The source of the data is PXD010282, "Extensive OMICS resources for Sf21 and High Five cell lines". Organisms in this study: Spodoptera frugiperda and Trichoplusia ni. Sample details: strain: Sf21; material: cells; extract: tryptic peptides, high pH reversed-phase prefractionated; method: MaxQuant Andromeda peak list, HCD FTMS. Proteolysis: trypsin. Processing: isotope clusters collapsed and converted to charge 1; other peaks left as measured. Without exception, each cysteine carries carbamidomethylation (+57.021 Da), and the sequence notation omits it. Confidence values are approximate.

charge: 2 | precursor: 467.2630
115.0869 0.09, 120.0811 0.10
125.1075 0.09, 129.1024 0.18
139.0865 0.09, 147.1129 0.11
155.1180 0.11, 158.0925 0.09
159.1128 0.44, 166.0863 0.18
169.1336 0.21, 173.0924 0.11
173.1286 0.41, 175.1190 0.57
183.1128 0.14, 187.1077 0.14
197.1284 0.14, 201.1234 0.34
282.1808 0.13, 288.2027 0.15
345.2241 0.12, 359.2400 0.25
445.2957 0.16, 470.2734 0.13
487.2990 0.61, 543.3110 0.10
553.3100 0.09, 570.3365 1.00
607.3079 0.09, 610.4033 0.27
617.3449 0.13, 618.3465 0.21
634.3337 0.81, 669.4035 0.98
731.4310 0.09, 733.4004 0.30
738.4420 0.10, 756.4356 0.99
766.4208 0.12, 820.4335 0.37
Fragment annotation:
  570.3365 y5-CH4SO
  756.4356 y7-CH4SO
  669.4035 y6-CH4SO
  634.3337 y5
  487.2990 y4
  175.1190 y1
  159.1128 int(SV-CO)
  173.1286 a2
  820.4335 y7
  201.1234 b2
  733.4004 y6
  359.2400 y3
  288.2027 y2
  187.1077 int(SV)
  183.1128 b2-H2O
  470.2734 y4-NH3
  282.1808 b3-H2O
  158.0925 y1-NH3
Peptide candidates:
1. LSVM(ox)QALR (very strong)
Mods: oxidation on M4 | Precursor mass error: +0.1 ppm | Cleavages seen: 7 of 7 | Observed mass: 932.511 Da | Order not fixed by the main ion series: none